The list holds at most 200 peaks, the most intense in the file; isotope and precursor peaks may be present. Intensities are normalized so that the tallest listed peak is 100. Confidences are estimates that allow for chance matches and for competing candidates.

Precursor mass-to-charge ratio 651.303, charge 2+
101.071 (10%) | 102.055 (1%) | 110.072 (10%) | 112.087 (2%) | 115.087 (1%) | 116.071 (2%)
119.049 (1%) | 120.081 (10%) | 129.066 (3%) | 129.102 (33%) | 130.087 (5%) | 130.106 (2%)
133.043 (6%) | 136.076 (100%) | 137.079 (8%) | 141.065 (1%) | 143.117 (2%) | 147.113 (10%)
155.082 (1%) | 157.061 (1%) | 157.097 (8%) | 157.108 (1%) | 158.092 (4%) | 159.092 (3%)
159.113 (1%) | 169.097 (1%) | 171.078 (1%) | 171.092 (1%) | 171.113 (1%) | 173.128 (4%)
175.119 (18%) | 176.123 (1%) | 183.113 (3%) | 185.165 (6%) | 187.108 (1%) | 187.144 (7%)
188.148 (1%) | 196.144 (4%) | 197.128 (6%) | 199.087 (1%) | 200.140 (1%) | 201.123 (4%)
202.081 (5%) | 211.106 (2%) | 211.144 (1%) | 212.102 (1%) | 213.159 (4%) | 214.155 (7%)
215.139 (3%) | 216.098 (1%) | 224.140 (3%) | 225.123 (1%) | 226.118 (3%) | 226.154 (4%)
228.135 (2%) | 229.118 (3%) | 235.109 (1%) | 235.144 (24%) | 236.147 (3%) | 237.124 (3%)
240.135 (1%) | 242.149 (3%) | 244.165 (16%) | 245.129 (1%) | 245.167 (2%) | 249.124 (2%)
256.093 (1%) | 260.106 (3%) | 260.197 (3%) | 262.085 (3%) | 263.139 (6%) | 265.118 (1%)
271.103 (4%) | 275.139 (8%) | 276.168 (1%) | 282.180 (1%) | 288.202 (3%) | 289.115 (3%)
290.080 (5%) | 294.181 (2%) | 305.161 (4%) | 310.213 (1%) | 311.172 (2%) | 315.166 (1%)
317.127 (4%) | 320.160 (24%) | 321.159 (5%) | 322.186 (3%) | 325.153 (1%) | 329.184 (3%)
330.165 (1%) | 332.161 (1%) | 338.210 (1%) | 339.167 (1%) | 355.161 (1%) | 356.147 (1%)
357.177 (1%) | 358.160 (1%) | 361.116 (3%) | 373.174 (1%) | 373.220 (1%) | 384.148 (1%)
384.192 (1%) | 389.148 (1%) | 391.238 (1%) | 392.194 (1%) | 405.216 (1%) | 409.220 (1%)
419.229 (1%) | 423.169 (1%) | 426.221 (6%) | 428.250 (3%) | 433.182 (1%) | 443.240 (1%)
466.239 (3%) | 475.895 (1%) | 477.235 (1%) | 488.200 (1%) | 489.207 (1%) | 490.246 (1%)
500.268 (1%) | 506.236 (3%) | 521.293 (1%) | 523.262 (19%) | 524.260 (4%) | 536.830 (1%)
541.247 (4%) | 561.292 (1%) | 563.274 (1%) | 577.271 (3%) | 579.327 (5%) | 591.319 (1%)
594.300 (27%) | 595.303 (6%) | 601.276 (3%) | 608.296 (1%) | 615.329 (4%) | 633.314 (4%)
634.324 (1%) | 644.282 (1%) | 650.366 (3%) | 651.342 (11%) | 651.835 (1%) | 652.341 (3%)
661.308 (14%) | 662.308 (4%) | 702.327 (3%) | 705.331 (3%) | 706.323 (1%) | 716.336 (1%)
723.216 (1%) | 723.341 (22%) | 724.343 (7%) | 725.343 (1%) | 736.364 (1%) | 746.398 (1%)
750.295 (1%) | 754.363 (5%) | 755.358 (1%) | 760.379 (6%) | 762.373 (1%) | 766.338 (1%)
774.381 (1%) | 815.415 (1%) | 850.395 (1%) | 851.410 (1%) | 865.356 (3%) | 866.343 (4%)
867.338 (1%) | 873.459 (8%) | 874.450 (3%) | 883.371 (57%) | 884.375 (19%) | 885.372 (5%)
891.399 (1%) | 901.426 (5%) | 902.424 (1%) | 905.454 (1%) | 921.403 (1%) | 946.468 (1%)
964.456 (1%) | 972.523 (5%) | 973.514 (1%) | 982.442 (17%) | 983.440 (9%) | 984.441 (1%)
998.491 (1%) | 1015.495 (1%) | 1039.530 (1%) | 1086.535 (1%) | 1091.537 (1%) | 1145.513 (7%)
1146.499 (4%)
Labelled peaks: 175.119 = y1, 322.186 = y2, 409.220 = y3, 466.239 = y4, 523.262 = y5, 594.300 = y6, 723.341 = y7, 883.371 = y8, 982.442 = y9, 1145.513 = y10, 157.097 = b2, 320.160 = b3, 419.229 = b4, 157.108 = y1-H2O, 158.092 = y1-NH3, 305.161 = y2-NH3, 392.194 = y3-NH3, 506.236 = y5-NH3, 577.271 = y6-NH3, 705.331 = y7-H2O, 865.356 = y8-H2O, 866.343 = y8-NH3, 433.182 = y8-H2O 2+, 129.102 = a2, 101.071 = int(AG-CO), 129.066 = int(AG), 202.081 = int(GGS), 235.109 = int(SF), 235.144 = int(VY-CO), 260.106 = int(VC[Carbamidomethyl]), 262.085 = int(C[Carbamidomethyl]E-CO), 263.139 = int(VY), 290.080 = int(C[Carbamidomethyl]E), 361.116 = int(C[Carbamidomethyl]EA), 389.148 = int(VC[Carbamidomethyl]E), 423.169 = int(YVC[Carbamidomethyl]), 102.055 = imm E, 112.087 = imm R-NH3, 120.081 = imm F, 133.043 = imm C(cam), 136.076 = imm Y, 130.106 = a2 isotope, 137.079 = imm Y isotope, 176.123 = y1 isotope, 236.147 = int(VY-CO) isotope, 595.303 = y6 isotope, 724.343 = y7 isotope, 725.343 = y7 2nd isotope, 884.375 = y8 isotope, 885.372 = y8 2nd isotope, 983.440 = y9 isotope, 984.441 = y9 2nd isotope
ID: GVYVC[Carbamidomethyl]EAGGSFR
Confidence: very strong
Modifications: carbamidomethylation on C5
Cleavages seen: 10 of 11
Source protein: Pro-apoptotic serine protease nma111 (nma111, Q7S9D2)
Position in protein: 422-433
Stretches of unproven order: G1-V2

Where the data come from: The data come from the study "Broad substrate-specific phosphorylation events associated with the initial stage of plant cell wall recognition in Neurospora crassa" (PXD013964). The origin of the sample is Neurospora crassa. The digesting enzyme was trypsin. Note that the instrument was Q Exactive.